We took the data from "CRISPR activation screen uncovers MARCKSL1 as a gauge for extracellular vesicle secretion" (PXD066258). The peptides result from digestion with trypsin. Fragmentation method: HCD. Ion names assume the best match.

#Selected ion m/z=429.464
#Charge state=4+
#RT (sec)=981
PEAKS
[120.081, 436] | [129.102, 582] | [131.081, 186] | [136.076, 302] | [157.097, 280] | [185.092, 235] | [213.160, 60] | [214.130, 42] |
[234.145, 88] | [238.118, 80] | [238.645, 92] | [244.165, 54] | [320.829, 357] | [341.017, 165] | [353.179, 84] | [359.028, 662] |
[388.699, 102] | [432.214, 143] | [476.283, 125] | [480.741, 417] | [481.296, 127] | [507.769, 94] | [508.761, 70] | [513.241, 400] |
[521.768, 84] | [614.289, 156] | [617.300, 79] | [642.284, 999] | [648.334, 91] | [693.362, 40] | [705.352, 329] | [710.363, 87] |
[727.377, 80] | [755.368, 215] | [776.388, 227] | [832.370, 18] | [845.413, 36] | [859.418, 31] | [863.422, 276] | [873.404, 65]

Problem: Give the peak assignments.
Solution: 234.15 is y2; 476.28 is y5; 238.65 is y5++; 648.33 is y7; 705.35 is y8; 353.18 is y8++; 776.39 is y9; 388.70 is y9++; 863.42 is y10; 432.21 is y10++; 480.74 is y11++; 320.83 is y11+++; 214.13 is b2; 513.24 is b5; 642.28 is b6; 755.37 is b7; 129.10 is y1-H2O; 845.41 is y10-H2O; 614.29 is a6; 727.38 is a7; 157.10 is internal SP-CO; 185.09 is internal SP

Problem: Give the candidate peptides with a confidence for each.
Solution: GRSPDELPSAGGDGGKSK - 0.99